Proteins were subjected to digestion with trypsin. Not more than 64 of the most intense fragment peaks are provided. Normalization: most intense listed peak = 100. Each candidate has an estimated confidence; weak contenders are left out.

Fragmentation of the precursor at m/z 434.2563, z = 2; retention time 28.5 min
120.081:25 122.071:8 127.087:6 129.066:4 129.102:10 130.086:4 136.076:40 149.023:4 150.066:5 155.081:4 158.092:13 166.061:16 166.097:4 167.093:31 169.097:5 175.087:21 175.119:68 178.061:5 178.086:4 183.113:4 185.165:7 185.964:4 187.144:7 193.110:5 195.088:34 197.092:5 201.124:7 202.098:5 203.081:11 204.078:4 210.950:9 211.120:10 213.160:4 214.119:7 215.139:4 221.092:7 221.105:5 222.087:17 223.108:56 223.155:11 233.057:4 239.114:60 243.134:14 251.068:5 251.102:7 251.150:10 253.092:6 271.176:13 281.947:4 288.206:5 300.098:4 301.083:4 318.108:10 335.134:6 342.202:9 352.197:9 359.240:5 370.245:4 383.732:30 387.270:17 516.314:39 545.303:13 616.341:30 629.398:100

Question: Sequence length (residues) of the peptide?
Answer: It has 7 residues.

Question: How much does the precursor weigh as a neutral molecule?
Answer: 866.498 Da [(m/z − 1.00728) × 2].

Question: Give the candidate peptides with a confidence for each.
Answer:
* THLEVLR - 99%

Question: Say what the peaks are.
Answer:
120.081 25 none
122.071 8 none
127.087 6 none
129.066 4 none
129.102 10 none
130.086 4 none
136.076 40 none
149.023 4 none
150.066 5 none
155.081 4 none
158.092 13 y1-17
166.061 16 none
166.097 4 none
167.093 31 none
169.097 5 none
175.087 21 none
175.119 68 y1
178.061 5 none
178.086 4 none
183.113 4 none
185.165 7 internal-VL-28
185.964 4 none
187.144 7 none
193.110 5 none
195.088 34 none
197.092 5 none
201.124 7 none
202.098 5 none
203.081 11 none
204.078 4 none
210.950 9 none
211.120 10 a2
213.160 4 internal-VL
214.119 7 none
215.139 4 internal-LE-28
221.092 7 none
221.105 5 b2-18
222.087 17 none
223.108 56 none
223.155 11 internal-HL-28
233.057 4 none
239.114 60 b2
243.134 14 internal-LE
251.068 5 none
251.102 7 none
251.150 10 internal-HL
253.092 6 none
271.176 13 y2-17
281.947 4 none
288.206 5 y2
300.098 4 none
301.083 4 none
318.108 10 none
335.134 6 none
342.202 9 internal-LEV
352.197 9 b3
359.240 5 none
370.245 4 y3-17
383.732 30 y6(2+)
387.270 17 y3
516.314 39 y4
545.303 13 none
616.341 30 none
629.398 100 y5

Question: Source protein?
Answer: COMM domain-containing protein 4 (PTSG_11967, F2U487, Salpingoeca rosetta), residues 776 to 782 (other genes whose proteins hold it: 1).

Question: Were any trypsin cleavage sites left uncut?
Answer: There are none.